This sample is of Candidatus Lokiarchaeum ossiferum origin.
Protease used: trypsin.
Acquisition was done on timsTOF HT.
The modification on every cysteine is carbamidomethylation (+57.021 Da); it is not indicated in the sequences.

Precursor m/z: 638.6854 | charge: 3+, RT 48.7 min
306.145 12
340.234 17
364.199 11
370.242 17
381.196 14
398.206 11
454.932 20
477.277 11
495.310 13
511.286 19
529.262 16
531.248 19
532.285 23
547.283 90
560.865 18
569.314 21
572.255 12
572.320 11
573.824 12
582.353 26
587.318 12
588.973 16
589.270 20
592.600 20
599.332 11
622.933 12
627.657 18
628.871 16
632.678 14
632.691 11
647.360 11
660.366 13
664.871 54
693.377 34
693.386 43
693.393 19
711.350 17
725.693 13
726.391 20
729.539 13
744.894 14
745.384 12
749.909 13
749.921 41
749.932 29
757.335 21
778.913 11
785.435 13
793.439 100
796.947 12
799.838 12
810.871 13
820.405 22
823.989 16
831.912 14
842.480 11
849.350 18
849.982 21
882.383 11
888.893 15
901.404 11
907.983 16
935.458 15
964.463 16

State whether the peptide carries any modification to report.
No.

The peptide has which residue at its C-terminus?
Arginine (R).

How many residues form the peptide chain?
Peptide length = 19 residues.

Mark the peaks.
793.439 = y15^2, 547.283 = y5, 664.871 = y12^2, 693.386 = y13^2, 749.921 = y14^2, 820.405 = y7, 849.982 = y16^2, 511.286 = b6-18, 632.678 = parent-18^3, 660.366 = y6, 398.206 = b5-18

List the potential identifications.
GASLSLGGKPIICLPSTSR, secure